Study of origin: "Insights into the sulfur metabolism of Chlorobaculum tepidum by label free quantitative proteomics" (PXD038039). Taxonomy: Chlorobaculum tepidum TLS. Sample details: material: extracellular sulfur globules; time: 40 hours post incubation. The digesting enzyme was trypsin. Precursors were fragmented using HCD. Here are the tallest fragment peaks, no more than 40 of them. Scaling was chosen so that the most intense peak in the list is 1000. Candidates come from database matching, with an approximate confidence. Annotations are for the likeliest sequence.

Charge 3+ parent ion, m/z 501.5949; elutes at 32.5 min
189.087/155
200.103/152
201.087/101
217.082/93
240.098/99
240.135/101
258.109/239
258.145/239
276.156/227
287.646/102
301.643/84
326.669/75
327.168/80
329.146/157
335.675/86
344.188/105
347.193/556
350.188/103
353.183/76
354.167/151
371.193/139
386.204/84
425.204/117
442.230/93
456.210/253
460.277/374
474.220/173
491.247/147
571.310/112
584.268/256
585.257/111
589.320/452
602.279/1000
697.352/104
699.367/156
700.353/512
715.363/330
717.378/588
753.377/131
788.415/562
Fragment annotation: a2 = 189.09, internal AQ = 200.10, internal AE = 201.09, b2 = 217.08, internal EQ-H2O = 240.10, internal EQ = 258.11, y2-H2O = 258.15, y2 = 276.16, b5²⁺ = 301.64, b3-H2O = 327.17, internal AQE = 329.15, y3 = 347.19, y6-H2O²⁺ = 350.19, internal EQI-H2O = 353.18, internal EQI = 371.19, internal KEQ = 386.20, internal EQIA = 442.23, b4-H2O = 456.21, y4 = 460.28, b4 = 474.22, y5-H2O = 571.31, b5-H2O = 584.27, b5-NH3 = 585.26, y5 = 589.32, b5 = 602.28, b6-H2O = 697.35, y6-H2O = 699.37, y6-NH3 = 700.35, b6 = 715.36, y6 = 717.38, y7 = 788.42
Sequence: DTKEQIAQEIAEK
P(correct): 99%
Chemical formula: C63H107N17O25
Mass error: +0.3 ppm
Backbone bonds with an ion: 9 of 12
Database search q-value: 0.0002
Taxon: Chlorobaculum tepidum
Neutral mass: 1501.763 Da